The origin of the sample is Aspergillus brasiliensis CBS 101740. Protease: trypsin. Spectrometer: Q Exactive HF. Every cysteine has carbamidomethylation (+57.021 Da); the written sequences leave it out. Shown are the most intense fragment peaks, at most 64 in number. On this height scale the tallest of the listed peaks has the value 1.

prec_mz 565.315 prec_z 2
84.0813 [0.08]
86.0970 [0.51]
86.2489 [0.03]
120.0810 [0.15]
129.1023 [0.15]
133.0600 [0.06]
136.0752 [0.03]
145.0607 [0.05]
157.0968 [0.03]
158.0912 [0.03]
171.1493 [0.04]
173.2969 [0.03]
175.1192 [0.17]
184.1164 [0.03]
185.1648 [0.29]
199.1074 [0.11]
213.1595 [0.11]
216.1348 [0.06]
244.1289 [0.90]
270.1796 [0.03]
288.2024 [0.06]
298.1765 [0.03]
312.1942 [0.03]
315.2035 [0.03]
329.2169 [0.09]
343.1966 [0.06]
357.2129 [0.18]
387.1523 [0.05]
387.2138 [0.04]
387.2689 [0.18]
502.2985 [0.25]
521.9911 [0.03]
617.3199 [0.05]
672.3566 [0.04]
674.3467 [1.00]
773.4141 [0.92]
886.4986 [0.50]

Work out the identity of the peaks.
y6	674.3467
y7	773.4141
b3	244.1289
imm(L/I)	86.0970
y8	886.4986
internal VI-CO	185.1648
y4	502.2985
b4	357.2129
y3	387.2689
y1	175.1192
internal GV-CO	129.1023
internal VI	213.1595
a4	329.2169
a3	216.1348
y2	288.2024
internal VGDD	387.1523
b2	145.0607
y5	617.3199
y7^2	387.2138
internal GVI	270.1796
y1-NH3	158.0912
internal GV	157.0968

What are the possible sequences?
SGVIVGDDVLR, confident, 99%

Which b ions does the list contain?
b2, b3 and b4.

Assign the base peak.
m/z 674.3467 is due to y6, that is, the last 6 residues (GDDVLR), charge 1+.